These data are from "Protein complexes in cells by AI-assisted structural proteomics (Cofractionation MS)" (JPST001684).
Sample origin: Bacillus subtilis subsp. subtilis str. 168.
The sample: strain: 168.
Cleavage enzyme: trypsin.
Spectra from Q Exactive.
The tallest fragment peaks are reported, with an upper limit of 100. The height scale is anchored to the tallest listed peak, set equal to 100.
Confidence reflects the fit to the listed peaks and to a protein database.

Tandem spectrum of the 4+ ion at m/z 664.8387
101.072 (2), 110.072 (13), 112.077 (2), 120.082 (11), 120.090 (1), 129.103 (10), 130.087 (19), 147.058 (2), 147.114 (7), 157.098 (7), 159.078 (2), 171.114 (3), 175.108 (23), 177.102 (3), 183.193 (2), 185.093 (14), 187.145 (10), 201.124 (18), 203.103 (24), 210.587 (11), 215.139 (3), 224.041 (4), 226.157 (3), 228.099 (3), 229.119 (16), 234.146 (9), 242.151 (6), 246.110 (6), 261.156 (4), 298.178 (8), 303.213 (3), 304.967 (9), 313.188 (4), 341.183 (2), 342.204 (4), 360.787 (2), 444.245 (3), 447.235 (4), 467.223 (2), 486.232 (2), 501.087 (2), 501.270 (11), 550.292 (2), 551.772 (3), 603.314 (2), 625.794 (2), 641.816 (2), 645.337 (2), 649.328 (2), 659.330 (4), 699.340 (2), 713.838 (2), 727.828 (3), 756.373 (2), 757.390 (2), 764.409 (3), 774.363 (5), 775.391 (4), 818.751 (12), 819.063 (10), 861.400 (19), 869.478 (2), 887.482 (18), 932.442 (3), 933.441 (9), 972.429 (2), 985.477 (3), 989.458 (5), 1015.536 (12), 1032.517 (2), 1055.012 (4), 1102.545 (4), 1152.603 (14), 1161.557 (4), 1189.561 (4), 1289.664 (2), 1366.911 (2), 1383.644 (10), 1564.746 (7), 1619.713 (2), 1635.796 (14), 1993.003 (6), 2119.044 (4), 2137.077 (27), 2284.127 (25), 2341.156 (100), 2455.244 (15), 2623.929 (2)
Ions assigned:
m/z 110.072: Imm-H
m/z 120.082: Imm-F
m/z 129.103: y1-H2O
m/z 130.087: y1-NH3
m/z 147.114: y1
m/z 157.098: internal-GV
m/z 159.078: internal-GT
m/z 171.114: internal-IG
m/z 175.108: a2
m/z 185.093: b2-H2O
m/z 187.145: internal-TI-CO
m/z 203.103: b2
m/z 215.139: internal-TI
m/z 228.099: internal-GTS-H2O
m/z 234.146: y2
m/z 246.110: internal-GTS
m/z 298.178: b3-H2O
m/z 444.245: y8²⁺
m/z 659.330: y6-H2O
m/z 818.751: y25³⁺
m/z 869.478: y8-H2O
m/z 887.482: y8
m/z 1015.536: y10
m/z 1032.517: b10
m/z 1152.603: y11
m/z 1993.003: y20
m/z 2119.044: y22-H2O
m/z 2137.077: y22
m/z 2284.127: y23
m/z 2341.156: y24
Best match: TTIGFGSPN(+0.98)RAGTSGVHGAPLGKEESK
Confidence: fair, 80%
Neutral mass: 2655.326 Da